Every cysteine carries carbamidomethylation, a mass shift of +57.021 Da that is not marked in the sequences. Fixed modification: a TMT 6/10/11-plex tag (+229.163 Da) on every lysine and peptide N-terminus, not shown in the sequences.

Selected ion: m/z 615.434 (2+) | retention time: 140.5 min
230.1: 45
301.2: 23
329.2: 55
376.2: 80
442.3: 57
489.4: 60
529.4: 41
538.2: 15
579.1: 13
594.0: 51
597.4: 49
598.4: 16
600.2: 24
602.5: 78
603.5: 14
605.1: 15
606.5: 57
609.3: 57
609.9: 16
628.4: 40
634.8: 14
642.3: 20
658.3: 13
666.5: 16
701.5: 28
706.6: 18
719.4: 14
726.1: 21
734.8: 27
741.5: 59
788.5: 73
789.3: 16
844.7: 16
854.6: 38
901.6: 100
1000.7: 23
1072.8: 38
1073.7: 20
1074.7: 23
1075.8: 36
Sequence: VLSVLIK
Match confidence: favoured
Runners-up: VLSVIIK [outside chance]
Mass alone cannot separate the I and L versions.
Precursor neutral mass: 1228.853 Da
What each peak is under the best match: 376.2 is y1, 489.4 is y2, 602.5 is y3, 701.5 is y4, 788.5 is y5, 901.6 is y6, 329.2 is b1, 442.3 is b2, 529.4 is b3, 628.4 is b4, 741.5 is b5, 854.6 is b6, 301.2 is a1, 606.5 is precursor-H2O++, 603.5 is y3 isotope

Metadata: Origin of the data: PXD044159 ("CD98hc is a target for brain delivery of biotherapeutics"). Sample species: Homo sapiens. Cleavage enzyme: trypsin. For these measurements the instrument was Orbitrap Fusion and fragmentation was done by CID. Expect fragment mass errors of up to 0.5 m/z.